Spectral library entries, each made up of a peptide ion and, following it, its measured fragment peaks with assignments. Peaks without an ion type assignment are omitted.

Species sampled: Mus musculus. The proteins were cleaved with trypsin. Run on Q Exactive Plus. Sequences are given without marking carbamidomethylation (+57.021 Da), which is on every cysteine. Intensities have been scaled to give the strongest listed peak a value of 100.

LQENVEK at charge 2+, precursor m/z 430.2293
72.0813 4 imm. V
84.0447 4 imm. E-18
84.0811 7 imm. K-17
86.0968 100 imm. L/I
101.0711 3 imm. Q
102.0552 3 imm. E
129.1021 6 y1-18
130.0861 4 y1-17
147.1123 6 y1
225.1226 4 b2-17
242.1492 7 b2
244.0915 3 internal-EN
258.1081 2 internal-QE
258.1438 6 y2-18
276.1549 6 y2
325.1506 2 internal-ENV-18
343.1619 3 internal-ENV
364.6826 3 y6-18^2+
375.2246 3 y3
489.2667 3 y4
600.2957 4 y5-18
618.3077 16 y5
728.3546 2 y6-18
729.3394 11 y6-17
746.3674 8 y6
Match confidence: near certain, 99%

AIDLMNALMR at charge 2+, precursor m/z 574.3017
86.0968 100 imm. L/I
104.0531 7 imm. M
157.1332 78 a2
175.1189 23 y1
185.1279 26 b2
201.1225 11 internal-ID-28
229.1187 12 internal-ID
300.1548 30 b3
490.2784 4 y4
604.3218 32 y5
735.3632 39 y6
848.4507 22 y7
963.4686 58 y8
Match confidence: near certain, 99%

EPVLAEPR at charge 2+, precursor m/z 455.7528
70.0657 44 imm. P
72.0813 79 imm. V
84.0447 7 imm. E-18
86.0969 100 imm. L/I
102.0552 8 a1
112.0871 3 imm. R-17
157.1330 5 internal-LA-28
158.0921 3 y1-17
169.1334 4 internal-PV-28
175.1187 32 y1
185.1284 3 internal-LA
185.1645 32 internal-VL-28
197.1288 5 internal-PV
199.1073 3 a2
209.0917 16 b2-18
213.1592 6 internal-VL
255.1452 10 y2-17
272.1713 48 y2
308.1606 3 b3-18
401.2135 8 y3
421.2439 4 b4-18
472.2500 38 y4
585.3342 24 y5
684.4042 14 y6
Match confidence: near certain, 99%

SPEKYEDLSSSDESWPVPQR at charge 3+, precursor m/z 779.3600
169.1330 7 internal-PV-28
175.1187 17 y1
185.0918 5 b2
197.1277 5 internal-PV
199.1077 4 internal-PE-28
201.1227 5 internal-LS
226.1171 4 internal-PQ
227.1016 6 internal-PE
298.6781 6 y5^2+
355.1956 2 internal-PEK
383.2035 10 y3-17
400.2293 51 y3
499.2973 5 y4
596.3497 100 y5
605.2907 4 b5
734.3350 4 b6
782.4265 12 y6
849.3609 6 b7
869.4659 13 y7
962.4434 8 b8
998.4973 5 y8
1049.4829 5 b9
1113.5321 4 y9
1200.5588 4 y10
1537.6299 4 b14-17
1554.6534 4 b14
Match confidence: near certain, 99%